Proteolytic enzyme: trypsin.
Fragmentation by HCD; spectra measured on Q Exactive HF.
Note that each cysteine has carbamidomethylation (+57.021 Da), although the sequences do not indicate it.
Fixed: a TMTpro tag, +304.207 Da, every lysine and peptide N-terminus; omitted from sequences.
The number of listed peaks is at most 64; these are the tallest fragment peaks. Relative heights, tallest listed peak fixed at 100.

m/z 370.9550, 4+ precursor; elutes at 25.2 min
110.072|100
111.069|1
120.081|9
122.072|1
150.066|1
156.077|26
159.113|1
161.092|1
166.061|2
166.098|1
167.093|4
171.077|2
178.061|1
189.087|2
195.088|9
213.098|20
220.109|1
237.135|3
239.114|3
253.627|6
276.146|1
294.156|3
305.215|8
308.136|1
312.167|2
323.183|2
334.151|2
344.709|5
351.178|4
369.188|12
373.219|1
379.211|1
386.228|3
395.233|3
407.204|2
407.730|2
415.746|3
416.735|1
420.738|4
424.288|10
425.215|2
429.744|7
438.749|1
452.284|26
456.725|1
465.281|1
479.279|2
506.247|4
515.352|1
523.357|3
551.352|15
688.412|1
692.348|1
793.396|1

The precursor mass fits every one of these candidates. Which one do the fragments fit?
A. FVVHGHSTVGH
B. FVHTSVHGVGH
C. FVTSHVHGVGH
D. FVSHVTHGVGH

B: FVHTSVHGVGH. Totals of matched b and y ions: 5 for A, 14 for B, 9 for C and 8 for D.

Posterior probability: 99%
Peak annotations: {"110.07": "imm H", "156.08": "y1", "452.28": "b1", "213.10": "y2", "551.35": "b2", "369.19": "y4", "424.29": "a1", "195.09": "y2-H2O", "120.08": "imm F", "305.22": "intact tag", "429.74": "b5-H2O^2", "253.63": "y5^2", "344.71": "b3^2", "506.25": "y5", "351.18": "y4-H2O", "386.23": "b4-H2O^2", "237.14": "int(VH)", "395.23": "b4^2", "239.11": "int(HT)", "523.36": "a2", "294.16": "y3-H2O", "312.17": "y3", "425.22": "int(VHTS)", "189.09": "int(TS)", "171.08": "int(TS-H2O)", "479.28": "b6-H2O^2", "793.40": "y8", "438.75": "b5^2", "161.09": "int(TS-CO)", "456.73": "y9-H2O^2", "688.41": "b3", "692.35": "y7"}